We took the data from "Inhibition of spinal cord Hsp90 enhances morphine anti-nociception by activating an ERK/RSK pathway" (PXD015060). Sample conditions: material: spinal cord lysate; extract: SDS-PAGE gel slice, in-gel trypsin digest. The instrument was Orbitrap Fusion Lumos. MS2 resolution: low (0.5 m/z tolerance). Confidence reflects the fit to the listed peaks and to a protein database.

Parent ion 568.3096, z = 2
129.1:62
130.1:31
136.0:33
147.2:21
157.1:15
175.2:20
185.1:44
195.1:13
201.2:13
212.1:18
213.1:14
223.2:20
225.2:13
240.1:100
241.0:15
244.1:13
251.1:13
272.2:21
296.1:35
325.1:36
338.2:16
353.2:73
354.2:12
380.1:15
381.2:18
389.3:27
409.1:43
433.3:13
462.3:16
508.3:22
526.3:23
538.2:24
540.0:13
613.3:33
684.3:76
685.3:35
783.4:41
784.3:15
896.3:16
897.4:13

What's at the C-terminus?
Lysine, K.

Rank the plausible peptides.
- (-nh3)-QQLVASHLEK [confident, 99%]

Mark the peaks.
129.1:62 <y1-H2O>
130.1:31 <?>
136.0:33 <?>
147.2:21 <y1>
157.1:15 <?>
175.2:20 <?>
185.1:44 <?>
195.1:13 <?>
201.2:13 <?>
212.1:18 <a2>
213.1:14 <?>
223.2:20 <b2-NH3>
225.2:13 <?>
240.1:100 <b2>
241.0:15 <?>
244.1:13 <?>
251.1:13 <?>
272.2:21 <?>
296.1:35 <?>
325.1:36 <a3>
338.2:16 <?>
353.2:73 <b3>
354.2:12 <b3 isotope>
380.1:15 <?>
381.2:18 <?>
389.3:27 <y3>
409.1:43 <?>
433.3:13 <?>
462.3:16 <?>
508.3:22 <y4-H2O>
526.3:23 <y4>
538.2:24 <?>
540.0:13 <?>
613.3:33 <y5>
684.3:76 <y6>
685.3:35 <y6 isotope>
783.4:41 <y7>
784.3:15 <y7 isotope>
896.3:16 <?>
897.4:13 <?>

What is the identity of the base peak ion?
Ion: b2. m/z: 240.1. Corresponds to the first 2 residues (QQ), charge 1+.

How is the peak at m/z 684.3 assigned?
The peak at m/z 684.3 is y6: the last 6 residues (ASHLEK), charge 1+.

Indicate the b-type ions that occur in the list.
b2 and b3.